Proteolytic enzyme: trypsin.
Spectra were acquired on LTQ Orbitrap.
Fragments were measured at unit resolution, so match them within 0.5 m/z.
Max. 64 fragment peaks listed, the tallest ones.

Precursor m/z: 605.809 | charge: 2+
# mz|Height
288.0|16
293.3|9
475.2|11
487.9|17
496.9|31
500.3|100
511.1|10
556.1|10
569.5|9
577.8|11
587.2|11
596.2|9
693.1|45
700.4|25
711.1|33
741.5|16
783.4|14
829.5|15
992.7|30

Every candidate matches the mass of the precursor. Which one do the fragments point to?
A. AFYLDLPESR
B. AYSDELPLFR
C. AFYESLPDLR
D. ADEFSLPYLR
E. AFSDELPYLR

AFYESLPDLR, listed as C.

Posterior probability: 99%
Ions assigned: y2 288.0 | y8-H2O^2 487.9 | y8^2 496.9 | y4 500.3 | b4 511.1 | y6 700.4 | b6 711.1 | y7 829.5 | y8 992.7